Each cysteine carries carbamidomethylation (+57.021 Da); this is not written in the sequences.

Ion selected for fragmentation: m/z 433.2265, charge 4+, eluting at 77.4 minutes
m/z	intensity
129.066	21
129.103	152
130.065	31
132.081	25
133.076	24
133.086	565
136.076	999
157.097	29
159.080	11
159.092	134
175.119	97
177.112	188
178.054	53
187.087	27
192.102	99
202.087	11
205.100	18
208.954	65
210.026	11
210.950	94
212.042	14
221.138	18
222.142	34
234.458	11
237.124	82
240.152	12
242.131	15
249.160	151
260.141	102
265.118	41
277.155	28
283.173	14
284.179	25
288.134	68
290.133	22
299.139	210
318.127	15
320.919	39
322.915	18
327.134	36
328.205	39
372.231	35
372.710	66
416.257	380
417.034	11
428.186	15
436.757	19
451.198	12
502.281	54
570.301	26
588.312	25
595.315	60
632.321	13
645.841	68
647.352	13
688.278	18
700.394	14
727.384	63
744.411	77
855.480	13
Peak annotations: 136.076 immonium Y; 159.092 immonium W; 175.119 y(1); 249.160 a(2); 277.155 b(2); 372.710 y(7)++; 436.757 y(8)++; 451.198 YTW internal; 502.281 y(9)++; 570.301 PGSATR internal; 595.315 y(10)++; 645.841 y(11)++; 744.411 y(7); 855.480 y(8)-NH3
Leading candidate: IYYTWMKPGSATRR
Estimated confidence: 99%
Chemical formula: C79H120N22O20S
Source protein: Uncharacterized protein (LtaPh_3618400, A0A640KW77)
Residues: 28-41
Organism: Leishmania tarentolae
Order not fixed by the main ion series: I1-Y2, P8-R13

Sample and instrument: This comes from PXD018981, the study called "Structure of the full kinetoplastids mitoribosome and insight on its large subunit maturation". The study's record names Leishmania tarentolae and Trypanosoma cruzi cruzi. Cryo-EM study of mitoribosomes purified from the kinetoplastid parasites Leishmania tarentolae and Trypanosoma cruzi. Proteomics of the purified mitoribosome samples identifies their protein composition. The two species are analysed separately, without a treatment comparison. Enzymatic digestion was performed using trypsin. Instrument: Q Exactive.